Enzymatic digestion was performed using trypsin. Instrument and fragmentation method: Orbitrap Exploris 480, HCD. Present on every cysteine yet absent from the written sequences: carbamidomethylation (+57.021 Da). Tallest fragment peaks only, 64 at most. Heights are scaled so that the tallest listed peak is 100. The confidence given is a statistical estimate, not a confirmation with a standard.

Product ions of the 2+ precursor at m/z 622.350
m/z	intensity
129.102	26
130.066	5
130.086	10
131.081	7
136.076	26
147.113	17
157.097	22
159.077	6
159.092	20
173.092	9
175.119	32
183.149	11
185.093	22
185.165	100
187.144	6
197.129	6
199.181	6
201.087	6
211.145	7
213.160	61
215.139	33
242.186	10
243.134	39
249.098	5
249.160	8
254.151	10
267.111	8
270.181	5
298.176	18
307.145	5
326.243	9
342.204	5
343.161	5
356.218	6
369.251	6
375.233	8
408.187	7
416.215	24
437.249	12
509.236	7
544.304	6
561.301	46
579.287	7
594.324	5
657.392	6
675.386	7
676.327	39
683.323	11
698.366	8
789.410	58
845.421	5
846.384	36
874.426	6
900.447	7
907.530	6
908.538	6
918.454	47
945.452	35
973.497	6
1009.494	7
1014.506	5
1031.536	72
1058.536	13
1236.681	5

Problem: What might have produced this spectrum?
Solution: LVLELDGETVR
Certainty: near certain

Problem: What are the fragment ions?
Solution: y1 (175.119) | y3 (375.233) | y5 (561.301) | y6 (676.327) | y7 (789.410) | y8 (918.454) | y9 (1031.536) | b2 (213.160) | b3 (326.243) | y8-H2O (900.447) | y9-NH3 (1014.506) | a2 (185.165) | int(LE-CO) (215.139) | int(LE) (243.134) | int(VLE) (342.204) | int(LEL) (356.218)

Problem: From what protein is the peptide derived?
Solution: Complex I-49kD (732900, Q1HQ80), residues 100 to 110.

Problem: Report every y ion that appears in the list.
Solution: y1, y3, y5, y6, y7, y8 and y9.